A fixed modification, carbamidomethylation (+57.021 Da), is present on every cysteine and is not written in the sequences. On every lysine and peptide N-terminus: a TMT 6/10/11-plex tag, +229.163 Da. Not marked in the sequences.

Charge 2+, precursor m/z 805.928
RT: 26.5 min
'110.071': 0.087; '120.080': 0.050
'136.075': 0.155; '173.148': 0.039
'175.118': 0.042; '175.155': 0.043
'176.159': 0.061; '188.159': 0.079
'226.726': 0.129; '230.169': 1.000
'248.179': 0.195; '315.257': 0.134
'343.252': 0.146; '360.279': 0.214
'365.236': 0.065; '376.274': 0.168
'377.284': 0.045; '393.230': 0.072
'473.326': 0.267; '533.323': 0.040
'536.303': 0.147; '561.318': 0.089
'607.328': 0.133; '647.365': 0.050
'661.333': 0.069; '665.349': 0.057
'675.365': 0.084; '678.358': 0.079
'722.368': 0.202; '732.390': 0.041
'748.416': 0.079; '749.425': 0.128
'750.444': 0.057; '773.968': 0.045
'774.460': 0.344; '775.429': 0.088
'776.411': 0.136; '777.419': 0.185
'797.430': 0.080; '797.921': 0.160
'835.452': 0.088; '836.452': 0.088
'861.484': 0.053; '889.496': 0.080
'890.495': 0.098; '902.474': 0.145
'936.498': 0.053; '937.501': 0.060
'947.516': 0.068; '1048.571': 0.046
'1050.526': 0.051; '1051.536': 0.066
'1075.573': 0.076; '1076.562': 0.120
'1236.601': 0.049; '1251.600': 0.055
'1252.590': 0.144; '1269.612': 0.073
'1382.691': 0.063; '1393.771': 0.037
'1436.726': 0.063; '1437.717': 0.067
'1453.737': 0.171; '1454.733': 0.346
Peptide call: LW[+31.9898]NTLGECK
Posterior probability: 0.90
Other contenders: none
Modifications: dioxidation on W2; Chemical formula: C65[13C]8H117N15[15N]2O21S; Calculated monoisotopic mass: 1609.8540 Da; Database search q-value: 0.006; Measured neutral mass: 1609.841 Da; Order taken from the database: none
What each peak is: {"230.169": "intact tag", "315.257": "a1", "343.252": "b1", "376.274": "y1", "377.284": "y1 13C", "533.323": "a2", "536.303": "y2", "561.318": "b2", "647.365": "a3", "665.349": "y3", "675.365": "b3", "722.368": "y4", "748.416": "a4", "776.411": "b4", "835.452": "y5", "836.452": "y5 13C", "889.496": "b5", "936.498": "y6", "937.501": "y6 13C"}

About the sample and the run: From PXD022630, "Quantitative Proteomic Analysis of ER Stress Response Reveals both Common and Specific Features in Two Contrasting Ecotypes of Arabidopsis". Sample organism: Arabidopsis thaliana. Recorded for this sample: material: whole seedlings. Proteins were digested with trypsin. Precursors were fragmented using HCD; instrument: Q Exactive.